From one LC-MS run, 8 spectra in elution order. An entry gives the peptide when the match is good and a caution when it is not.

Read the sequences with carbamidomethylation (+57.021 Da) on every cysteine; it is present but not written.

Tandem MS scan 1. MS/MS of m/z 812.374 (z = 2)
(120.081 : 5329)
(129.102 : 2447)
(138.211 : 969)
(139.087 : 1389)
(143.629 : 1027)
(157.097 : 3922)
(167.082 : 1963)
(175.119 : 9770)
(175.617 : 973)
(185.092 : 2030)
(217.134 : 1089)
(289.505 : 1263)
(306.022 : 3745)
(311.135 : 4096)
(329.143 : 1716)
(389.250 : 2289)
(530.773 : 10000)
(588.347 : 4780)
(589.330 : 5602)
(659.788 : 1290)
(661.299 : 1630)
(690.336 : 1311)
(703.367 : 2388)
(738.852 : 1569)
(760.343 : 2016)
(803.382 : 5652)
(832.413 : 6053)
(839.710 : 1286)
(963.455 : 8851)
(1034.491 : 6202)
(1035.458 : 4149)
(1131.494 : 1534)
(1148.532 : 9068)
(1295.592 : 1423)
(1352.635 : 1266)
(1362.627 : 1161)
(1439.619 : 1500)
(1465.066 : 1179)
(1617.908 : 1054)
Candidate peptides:
#1 (+42.01)-AASGFNAMEDAQTLR (confidence 85%)
PTMs: acetylation on the N-terminus | Calculated monoisotopic mass: 1622.7359 Da | Matched intensity: 64% | Cleavages seen: 11 of 14
Fragment matches:
- y1, 175.119
- y10, 1148.532
- y8, 963.455
- y9, 1034.491
- y7, 832.413
- p-H2O++, 803.382
- immonium F, 120.081
- y5, 588.347
- b4-H2O, 311.135
- a2, 157.097
- y6, 703.367
- y3, 389.250
- b2, 185.092
- b2-H2O, 167.082
- b4, 329.143
- b7, 661.299
- y10-NH3, 1131.494
- y11, 1295.592
- y12, 1352.635

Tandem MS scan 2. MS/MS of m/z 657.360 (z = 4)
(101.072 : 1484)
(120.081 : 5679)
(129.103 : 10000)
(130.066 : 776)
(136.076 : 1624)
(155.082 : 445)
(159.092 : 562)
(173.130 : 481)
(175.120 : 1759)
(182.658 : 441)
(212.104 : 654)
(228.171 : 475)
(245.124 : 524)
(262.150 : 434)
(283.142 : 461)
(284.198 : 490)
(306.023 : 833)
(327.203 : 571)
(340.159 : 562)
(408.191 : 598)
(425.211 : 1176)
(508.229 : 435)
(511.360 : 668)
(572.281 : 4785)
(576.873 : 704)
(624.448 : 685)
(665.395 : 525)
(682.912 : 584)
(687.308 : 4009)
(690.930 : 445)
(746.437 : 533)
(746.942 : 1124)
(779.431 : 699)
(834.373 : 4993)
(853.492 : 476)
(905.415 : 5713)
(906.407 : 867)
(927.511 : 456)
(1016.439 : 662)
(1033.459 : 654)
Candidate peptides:
#1 VKGLILTLKGEPGGQTQAFDFYSR at M+1 (confidence 95%)
PTMs: none | Calculated monoisotopic mass: 2624.3962 Da | Matched intensity: 69% | Cleavages seen: 13 of 23
Fragment matches:
- y7, 905.415
- immonium F, 120.081
- y6, 834.373
- y4, 572.281
- y5, 687.308
- y1, 175.120
- immonium Y, 136.076
- immonium Q, 101.072
- y3, 425.211
- b15++ isotope, 746.942
- b11++, 576.873
- b6, 624.448
- b5, 511.360
- y8-NH3, 1016.439
- internal-PGG, 212.104
- y8, 1033.459
- y3-NH3, 408.191
- internal-PGGQ, 340.159
- b15++, 746.437
- y2-NH3, 245.124
- internal-GLI, 284.198
- b2, 228.171
- internal-PG, 155.082
- y8-H2O++, 508.229
- y2, 262.150

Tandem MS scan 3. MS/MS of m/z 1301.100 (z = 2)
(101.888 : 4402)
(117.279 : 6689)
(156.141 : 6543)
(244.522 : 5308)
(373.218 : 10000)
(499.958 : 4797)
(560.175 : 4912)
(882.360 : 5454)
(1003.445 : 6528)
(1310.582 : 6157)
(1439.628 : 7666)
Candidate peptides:
#1 GTEVDIASGM(+15.99)AIEGMCYAQNIPTR at M+1 (confidence 60%)
Fragment matches:
- y3, 373.218
- y12, 1439.628
- y11, 1310.582

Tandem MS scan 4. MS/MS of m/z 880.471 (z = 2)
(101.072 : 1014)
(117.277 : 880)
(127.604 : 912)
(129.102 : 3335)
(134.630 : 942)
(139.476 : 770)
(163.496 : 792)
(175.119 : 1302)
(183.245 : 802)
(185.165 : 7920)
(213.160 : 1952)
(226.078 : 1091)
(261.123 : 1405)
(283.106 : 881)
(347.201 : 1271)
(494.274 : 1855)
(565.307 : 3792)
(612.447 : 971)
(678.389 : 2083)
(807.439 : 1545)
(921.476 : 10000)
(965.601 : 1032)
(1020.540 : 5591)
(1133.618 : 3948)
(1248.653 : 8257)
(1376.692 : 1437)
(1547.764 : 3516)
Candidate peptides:
#1 VIGNQS(+27.99)LVNELAFTAR (confidence 90%)
PTMs: formylation on S6 | Calculated monoisotopic mass: 1758.9264 Da | Matched intensity: 80% | Cleavages seen: 12 of 15
Fragment matches:
- y8, 921.476
- y11, 1248.653
- a2, 185.165
- y9, 1020.540
- y10, 1133.618
- y5, 565.307
- y14, 1547.764
- y6, 678.389
- b2, 213.160
- y4, 494.274
- y7, 807.439
- y12, 1376.692
- y1, 175.119
- y3, 347.201
- immonium Q, 101.072

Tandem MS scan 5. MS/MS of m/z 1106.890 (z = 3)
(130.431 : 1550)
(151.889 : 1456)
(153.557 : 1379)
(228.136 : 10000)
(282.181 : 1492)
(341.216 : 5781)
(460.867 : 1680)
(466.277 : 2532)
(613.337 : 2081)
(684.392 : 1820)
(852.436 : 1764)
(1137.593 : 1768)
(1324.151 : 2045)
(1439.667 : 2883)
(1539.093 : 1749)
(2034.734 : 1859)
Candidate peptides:
#1 GAVLVCAWAEEGADALGPDGKLLHSDAFPPPR at M+2 (confidence 60%)
Fragment matches:
- b3, 228.136
- b4, 341.216
- y4, 466.277
- y5, 613.337
- y6, 684.392
- y16++, 852.436

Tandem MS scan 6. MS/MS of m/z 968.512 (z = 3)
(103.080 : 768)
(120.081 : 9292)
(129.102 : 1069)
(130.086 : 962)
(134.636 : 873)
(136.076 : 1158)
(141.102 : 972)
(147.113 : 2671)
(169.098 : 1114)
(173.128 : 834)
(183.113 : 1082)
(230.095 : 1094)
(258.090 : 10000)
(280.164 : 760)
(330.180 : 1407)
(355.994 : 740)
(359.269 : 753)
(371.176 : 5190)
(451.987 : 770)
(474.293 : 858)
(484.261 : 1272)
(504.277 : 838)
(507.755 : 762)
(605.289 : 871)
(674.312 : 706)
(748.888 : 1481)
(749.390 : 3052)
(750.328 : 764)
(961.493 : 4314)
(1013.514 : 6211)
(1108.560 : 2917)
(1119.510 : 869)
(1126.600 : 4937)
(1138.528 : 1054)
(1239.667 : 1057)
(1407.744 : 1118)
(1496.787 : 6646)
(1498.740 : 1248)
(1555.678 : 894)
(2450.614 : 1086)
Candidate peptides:
#1 GLYGIKDDVFLSVPCILGQN(-17.03)GISDLVK (confidence 25%)
#2 GLYGIKDDVFLSVPCILGQ(-17.03)NGISDLVK (confidence 15%)
These differ only in where the modification sits.
Fragment matches (best match):
- internal-PC, 258.090
- immonium F, 120.081
- y14, 1496.787
- y10, 1013.514
- y11, 1126.600
- b9, 961.493
- b10, 1108.560
- y1, 147.113
- y14++, 748.888
- immonium Y, 136.076
- b13, 1407.744
- internal-PC-CO, 230.095
- y1-H2O, 129.102
- y12, 1239.667
- y1-NH3, 130.086
- y4, 474.293
- b5, 504.277
- y3, 359.269

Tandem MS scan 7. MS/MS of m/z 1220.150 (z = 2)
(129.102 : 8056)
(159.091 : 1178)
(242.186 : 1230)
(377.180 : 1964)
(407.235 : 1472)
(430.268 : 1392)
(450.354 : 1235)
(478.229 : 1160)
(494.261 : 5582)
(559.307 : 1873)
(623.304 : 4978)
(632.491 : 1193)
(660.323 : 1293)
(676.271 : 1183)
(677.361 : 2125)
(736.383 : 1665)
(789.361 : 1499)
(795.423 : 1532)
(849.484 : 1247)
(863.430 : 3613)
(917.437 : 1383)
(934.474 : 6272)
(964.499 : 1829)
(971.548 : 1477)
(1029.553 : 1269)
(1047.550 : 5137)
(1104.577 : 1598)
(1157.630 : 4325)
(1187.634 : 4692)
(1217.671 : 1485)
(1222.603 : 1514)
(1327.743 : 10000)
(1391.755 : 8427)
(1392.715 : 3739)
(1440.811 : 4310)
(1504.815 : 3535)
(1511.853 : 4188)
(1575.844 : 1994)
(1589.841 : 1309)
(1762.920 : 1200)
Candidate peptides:
#1 LKGYTNWAIGLSVADLIESM(+15.99)LK at M+1 (confidence 99%)
PTMs: oxidation on M20 | Calculated monoisotopic mass: 2437.2927 Da | Matched intensity: 78% | Cleavages seen: 13 of 21
Fragment matches:
- y13-CH4SO, 1327.743
- y13, 1391.755
- y1-H2O, 129.102
- b8, 934.474
- y4, 494.261
- b9, 1047.550
- y5, 623.304
- y11-CH4SO, 1157.630
- y15-CH4SO, 1511.853
- b7, 863.430
- y14, 1504.815
- b6, 677.361
- y15, 1575.844
- y5-CH4SO, 559.307
- y8, 964.499
- y6, 736.383
- b10, 1104.577
- b15++, 795.423
- b11, 1217.671
- y3, 407.235
- y4-CH4SO, 430.268
- b8-NH3, 917.437
- b15, 1589.841
- b6-NH3, 660.323
- b9-H2O, 1029.553
- y7, 849.484
- b2, 242.186
- immonium W, 159.091

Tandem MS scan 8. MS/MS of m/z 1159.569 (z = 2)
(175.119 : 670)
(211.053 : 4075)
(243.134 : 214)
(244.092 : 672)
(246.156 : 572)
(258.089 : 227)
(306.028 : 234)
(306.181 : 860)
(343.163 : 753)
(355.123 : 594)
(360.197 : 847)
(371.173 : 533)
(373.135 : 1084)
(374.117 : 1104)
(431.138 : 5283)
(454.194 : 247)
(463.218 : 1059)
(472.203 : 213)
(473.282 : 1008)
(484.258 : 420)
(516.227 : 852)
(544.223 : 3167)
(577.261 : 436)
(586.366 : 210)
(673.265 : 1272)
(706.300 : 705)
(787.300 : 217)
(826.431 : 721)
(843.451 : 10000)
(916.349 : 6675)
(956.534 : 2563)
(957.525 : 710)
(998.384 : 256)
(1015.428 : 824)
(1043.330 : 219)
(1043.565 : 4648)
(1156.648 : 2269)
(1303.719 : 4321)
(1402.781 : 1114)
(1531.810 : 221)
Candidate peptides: unassigned

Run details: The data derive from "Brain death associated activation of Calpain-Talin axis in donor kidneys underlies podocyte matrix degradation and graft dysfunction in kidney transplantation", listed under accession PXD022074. Sample source (organism): Homo sapiens. Sample details: run type: fraction series; material: kidney cortex biopsy, pooled; fraction: gel slice 17. enzyme=trypsin. The data come from Q Exactive HF.